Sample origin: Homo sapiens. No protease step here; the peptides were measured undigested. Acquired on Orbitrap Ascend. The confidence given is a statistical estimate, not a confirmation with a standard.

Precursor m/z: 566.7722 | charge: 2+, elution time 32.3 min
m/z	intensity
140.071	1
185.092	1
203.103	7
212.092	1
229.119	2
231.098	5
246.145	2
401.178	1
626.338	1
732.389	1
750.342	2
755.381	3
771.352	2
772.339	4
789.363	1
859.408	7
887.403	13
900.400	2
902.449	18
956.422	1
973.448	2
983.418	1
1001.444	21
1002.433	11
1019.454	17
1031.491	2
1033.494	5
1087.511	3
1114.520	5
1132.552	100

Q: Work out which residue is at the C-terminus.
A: Residue: leucine or isoleucine (L/I).

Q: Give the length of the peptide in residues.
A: Peptide length = 9 residues.

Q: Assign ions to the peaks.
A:
mz,ion
246.145,y2 +NI
626.338,y5 +RSH
755.381,y6 +E
902.449,y7 +F
1031.491,y8 +E
231.098,b2 +TE
750.342,b6
887.403,b7 +H
1001.444,b8 +N
229.119,y2-NH3
203.103,a2
859.408,a7
973.448,a8

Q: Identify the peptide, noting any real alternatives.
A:
1. TEFERSHNI	99%

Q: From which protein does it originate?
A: Dedicator of cytokinesis protein 9 (DOCK9, Q9BZ29), residues 1885 to 1893.

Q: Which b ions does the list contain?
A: b2, b6, b7 and b8.